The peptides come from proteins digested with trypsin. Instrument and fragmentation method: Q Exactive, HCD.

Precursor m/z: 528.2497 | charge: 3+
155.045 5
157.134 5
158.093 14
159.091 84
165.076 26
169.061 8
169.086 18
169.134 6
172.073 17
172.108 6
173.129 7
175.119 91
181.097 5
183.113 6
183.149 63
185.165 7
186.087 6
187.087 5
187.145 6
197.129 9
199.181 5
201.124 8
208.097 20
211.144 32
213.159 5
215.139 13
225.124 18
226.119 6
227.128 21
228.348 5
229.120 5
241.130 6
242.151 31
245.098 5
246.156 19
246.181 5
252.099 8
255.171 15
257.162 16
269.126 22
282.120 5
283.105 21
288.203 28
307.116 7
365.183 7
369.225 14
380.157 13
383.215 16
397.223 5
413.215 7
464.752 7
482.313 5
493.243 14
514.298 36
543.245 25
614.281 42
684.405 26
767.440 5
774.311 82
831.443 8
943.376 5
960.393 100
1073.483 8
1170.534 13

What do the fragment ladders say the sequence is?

Charge 3+ and m/z 528.2497 put the neutral mass of the precursor at 1581.727 Da.

y series from the C-terminal end, starting value H2O + H+ (19.018):
y1 175.119: +156.101 = R
y2 246.156: +71.037 = A
y3 383.215: +137.059 = H
y4 543.245: +160.030 = C(+57.02)
y5 614.281: +71.036 = A
y6 774.311: +160.030 = C(+57.02)
y7 960.393: +186.082 = W
y8 1073.483: +113.090 = L/I
y9 1170.534: +97.051 = P
From the last y ion to the whole peptide (MH+): 412.20 = a stretch of undetermined residues

b ladder, starting at 1.007 for a proton, read from the N-terminus:
b2 242.151: +241.144 = a gap consistent with L/I + Q
b4 413.215: +171.064 = a gap consistent with G + N

From these steps alone: <241.144><171.064>PLWC(cam)AC(cam)HAR. Leu and Ile weigh the same, so both are written L.

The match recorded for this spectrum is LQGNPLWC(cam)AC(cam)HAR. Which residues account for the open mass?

Gap 241.144 -> LQ (241.143)
Gap 171.064 -> GN (171.064)
The whole peptide comes to 1581.729 Da, against 1581.727 measured.

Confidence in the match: 99%
Explained peaks: 158.093 is y1-17, 159.091 is immonium W, 172.073 is internal GN, 175.119 is y1, 183.149 is internal PL-28, 186.087 is internal QG, 211.144 is internal PL, 225.124 is b2-17, 242.151 is b2, 246.156 is y2, 269.126 is internal GNP, 383.215 is y3, 397.223 is internal PLW, 413.215 is b4, 493.243 is b5-17, 543.245 is y4, 614.281 is y5, 774.311 is y6, 943.376 is y7-17, 960.393 is y7, 1073.483 is y8, 1170.534 is y9